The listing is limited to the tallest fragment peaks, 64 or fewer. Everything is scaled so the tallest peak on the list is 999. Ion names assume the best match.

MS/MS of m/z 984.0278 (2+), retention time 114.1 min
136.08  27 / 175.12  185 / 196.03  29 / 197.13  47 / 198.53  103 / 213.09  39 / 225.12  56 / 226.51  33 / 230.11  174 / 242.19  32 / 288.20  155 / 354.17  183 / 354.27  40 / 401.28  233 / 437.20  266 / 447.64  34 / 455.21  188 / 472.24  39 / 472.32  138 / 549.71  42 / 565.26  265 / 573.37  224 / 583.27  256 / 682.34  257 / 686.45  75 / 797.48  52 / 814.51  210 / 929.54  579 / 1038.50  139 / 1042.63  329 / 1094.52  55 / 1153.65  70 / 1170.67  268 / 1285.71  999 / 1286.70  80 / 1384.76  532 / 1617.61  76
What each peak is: y1 (175.12); a2 (197.13); b2 (225.12); internal TQ (230.11); y2 (288.20); b3 (354.17); y3 (401.28); b4-H2O (437.20); b4 (455.21); internal LETQ (472.24); y4 (472.32); b5-H2O (565.26); y5 (573.37); b5 (583.27); b6 (682.34); y6 (686.45); y7-NH3 (797.48); y7 (814.51); y8 (929.54); b9 (1038.50); y9 (1042.63); y10-NH3 (1153.65); y10 (1170.67); y11 (1285.71); y12 (1384.76)
Shortlist: {"[-17.0265]-QLETQVDQIDQLTALIR": 0.99}
Modified residues: cyclisation to pyroglutamate on the N-terminus | Intensity explained: 91% | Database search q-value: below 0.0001 | Residues whose order the peaks leave open: Q1-L2

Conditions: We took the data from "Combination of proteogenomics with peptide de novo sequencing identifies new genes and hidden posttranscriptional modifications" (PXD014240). Biological source: Sordaria macrospora. Sample details: strain: R19027 (wild type); genotype: wild type; genome: PRJNA391581; material: mycelium; time: 7 days; medium: BMM liquid medium; method: trypsin digestion, pH 8. Digestion was done with trypsin.